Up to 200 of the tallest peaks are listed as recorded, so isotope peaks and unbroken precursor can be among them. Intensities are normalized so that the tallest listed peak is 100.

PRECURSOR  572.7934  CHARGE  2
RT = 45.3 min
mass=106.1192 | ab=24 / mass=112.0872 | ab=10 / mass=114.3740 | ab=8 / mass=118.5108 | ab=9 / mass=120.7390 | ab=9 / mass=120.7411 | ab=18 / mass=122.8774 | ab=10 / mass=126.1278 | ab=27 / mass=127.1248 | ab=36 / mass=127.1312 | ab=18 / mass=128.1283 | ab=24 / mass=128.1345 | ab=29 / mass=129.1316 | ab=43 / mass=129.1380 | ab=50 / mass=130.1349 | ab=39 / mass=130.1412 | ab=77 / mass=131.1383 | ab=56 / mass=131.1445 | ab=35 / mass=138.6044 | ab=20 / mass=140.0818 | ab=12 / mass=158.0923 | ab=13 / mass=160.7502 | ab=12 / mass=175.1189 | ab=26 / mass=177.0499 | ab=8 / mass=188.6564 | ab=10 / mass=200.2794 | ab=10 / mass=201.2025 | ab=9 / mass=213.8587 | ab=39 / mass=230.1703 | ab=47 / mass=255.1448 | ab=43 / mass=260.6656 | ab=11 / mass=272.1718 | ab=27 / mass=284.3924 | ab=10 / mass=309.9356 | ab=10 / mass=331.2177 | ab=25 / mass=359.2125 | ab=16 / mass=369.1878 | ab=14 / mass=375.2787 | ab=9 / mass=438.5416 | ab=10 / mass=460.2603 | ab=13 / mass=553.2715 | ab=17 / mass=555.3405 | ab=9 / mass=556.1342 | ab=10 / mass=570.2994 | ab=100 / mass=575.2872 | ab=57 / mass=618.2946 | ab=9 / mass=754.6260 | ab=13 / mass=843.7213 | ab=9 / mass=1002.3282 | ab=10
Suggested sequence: (+229.16)-ETDPSNPR [0.98]
Elemental formula: C44[13C]4H78N13[15N]O18
Calculated monoisotopic mass: 1143.5723 Da
Cleavages seen: 5 of 7
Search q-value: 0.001
Observed mass: 1143.572 Da
Order not fixed by the main ion series: P4-N6
Peaks accounted for:
175.1189: y1
272.1718: y2
570.2994: y5
359.2125: b1
460.2603: b2
575.2872: b3
158.0923: y1-NH3
255.1448: y2-NH3
369.1878: y3-NH3
553.2715: y5-NH3
331.2177: a1
112.0872: immonium R-NH3
230.1703: whole tag
126.1278: tag reporter
127.1248: tag reporter
127.1312: tag reporter
128.1283: tag reporter
128.1345: tag reporter
129.1316: tag reporter
129.1380: tag reporter
130.1349: tag reporter
130.1412: tag reporter
131.1383: tag reporter
131.1445: tag reporter

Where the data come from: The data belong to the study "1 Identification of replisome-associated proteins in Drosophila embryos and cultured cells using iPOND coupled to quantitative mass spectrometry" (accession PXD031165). Sample from Drosophila melanogaster. Sample details: material: whole embryos; time: 3-5 h after egg laying (post-MZT); extract: iPOND streptavidin pull-down of EdU-labelled nascent chromatin; multiplexed conditions: EdU pulse and thymidine chase replicates. Enzymatic digestion was performed using trypsin. The technique used to fragment the peptides was HCD.